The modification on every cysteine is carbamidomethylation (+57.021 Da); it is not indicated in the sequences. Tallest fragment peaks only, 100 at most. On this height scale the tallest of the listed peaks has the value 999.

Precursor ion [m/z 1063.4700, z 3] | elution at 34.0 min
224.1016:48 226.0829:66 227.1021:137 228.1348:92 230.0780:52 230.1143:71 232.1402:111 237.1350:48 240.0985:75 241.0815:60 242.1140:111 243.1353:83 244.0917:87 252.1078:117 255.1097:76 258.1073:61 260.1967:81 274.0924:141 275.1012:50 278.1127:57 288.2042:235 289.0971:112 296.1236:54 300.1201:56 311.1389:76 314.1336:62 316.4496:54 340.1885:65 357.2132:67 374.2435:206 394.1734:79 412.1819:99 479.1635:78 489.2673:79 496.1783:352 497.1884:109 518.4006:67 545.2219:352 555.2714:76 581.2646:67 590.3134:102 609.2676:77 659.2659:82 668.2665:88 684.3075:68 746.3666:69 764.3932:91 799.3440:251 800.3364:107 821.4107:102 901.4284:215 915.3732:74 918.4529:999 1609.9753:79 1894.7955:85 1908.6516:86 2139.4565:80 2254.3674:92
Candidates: {"GCQTNN(deam)GFVHNEDILEQTPDPGSSTDNLK": "55%", "GCQTN(deam)NGFVHNEDILEQTPDPGSSTDNLK": "10%", "GCQTNNGFVHN(deam)EDILEQTPDPGSSTDNLK": "10%", "GCQTNNGFVHNEDILEQ(deam)TPDPGSSTDNLK": "10%"}
Same sequence; the site is what is uncertain.
Fragment matches under the best match: internal PGS-H2O 224.10 | internal PGS 242.11 | y2 260.20 | internal TPD-H2O 296.12 | internal TPD 314.13 | y3-NH3 357.21 | y3 374.24 | y4 489.27 | internal HNED 496.18 | internal PGSSTD 545.22 | y5 590.31 | y7-H2O 746.37 | y7 764.39 | y8 821.41 | y9-NH3 901.43 | y9 918.45

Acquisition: Derived from Homo sapiens. Cleavage enzyme: trypsin. The spectra were recorded with HCD fragmentation.